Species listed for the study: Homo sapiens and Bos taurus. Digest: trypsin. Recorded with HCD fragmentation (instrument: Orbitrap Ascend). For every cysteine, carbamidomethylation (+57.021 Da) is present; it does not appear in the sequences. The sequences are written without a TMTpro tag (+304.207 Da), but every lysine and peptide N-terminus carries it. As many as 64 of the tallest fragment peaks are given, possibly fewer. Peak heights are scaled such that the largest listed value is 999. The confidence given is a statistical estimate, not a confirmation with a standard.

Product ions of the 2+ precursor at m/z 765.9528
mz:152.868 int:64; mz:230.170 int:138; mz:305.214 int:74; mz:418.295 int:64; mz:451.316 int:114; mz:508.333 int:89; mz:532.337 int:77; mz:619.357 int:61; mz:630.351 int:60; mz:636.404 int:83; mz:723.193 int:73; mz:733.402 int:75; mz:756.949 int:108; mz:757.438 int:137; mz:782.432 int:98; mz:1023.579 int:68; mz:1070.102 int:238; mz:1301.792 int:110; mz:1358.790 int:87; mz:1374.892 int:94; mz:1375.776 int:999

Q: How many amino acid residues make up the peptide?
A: Peptide length = 8 residues.

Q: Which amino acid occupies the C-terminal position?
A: Lysine, written K.

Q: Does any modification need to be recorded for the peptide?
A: None.

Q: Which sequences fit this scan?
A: LNSYIQGK
Reliability: confident, 99%

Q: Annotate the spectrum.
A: p-NH3^2 at 757.438; y(1) at 451.316; p-H2O^2 at 756.949; b(4) at 782.432; y(2) at 508.333; b(2) at 532.337; whole tag at 305.214; b(6) at 1023.579; b(1) at 418.295

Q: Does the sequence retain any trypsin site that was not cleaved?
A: There are none.